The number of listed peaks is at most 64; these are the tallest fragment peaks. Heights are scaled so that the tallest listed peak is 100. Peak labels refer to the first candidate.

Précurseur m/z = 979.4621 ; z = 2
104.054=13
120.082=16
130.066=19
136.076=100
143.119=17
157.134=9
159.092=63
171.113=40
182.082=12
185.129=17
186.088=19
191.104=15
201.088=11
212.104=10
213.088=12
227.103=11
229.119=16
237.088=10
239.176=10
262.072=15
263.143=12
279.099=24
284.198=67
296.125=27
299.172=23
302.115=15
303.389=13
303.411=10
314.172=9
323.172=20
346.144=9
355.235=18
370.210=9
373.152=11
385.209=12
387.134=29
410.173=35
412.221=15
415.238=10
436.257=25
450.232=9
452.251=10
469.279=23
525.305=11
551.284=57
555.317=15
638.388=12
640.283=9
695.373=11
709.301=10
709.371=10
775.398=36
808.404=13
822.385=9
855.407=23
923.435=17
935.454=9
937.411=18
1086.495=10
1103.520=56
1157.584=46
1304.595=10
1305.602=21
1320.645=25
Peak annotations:
  136.076 imm. Y
  284.198 b3+
  159.092 imm. W
  551.284 internal PPQID
  1103.520 y9+
  171.113 b2+
  387.134 internal PEC[+57.0215]
  296.125 y2+
  436.257 internal PPQI
  279.099 y2-NH3+
  855.407 b8+
  299.172 internal LAN
  469.279 b5+
  323.172 internal PPQ
  355.235 b4+
  143.119 a2+
  182.082 y1+
  373.152 internal DWA
  695.373 b7+
  452.251 b5-NH3+
  1086.495 y9-NH3+
  709.301 internal PEC[+57.0215]PPQ
Ranking: {"AVLANPEC[+57.0215]PPQIDWANY": "99%"}
Chemical formula: C88H128N22O27S | Monoisotopic mass: 1956.9040 Da | Explained intensity: 52% | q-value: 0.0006 | Source protein: ATP synthase subunit d, mitochondrial (ATPsynD, Q24251) | Position in protein: 41-57 | Protein's organism: Drosophila melanogaster | Cleavage: one end was not made by the enzyme

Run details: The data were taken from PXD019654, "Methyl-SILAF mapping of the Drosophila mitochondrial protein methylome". Sample from Drosophila melanogaster. The peptides result from digestion with trypsin. Fragmentation type: HCD.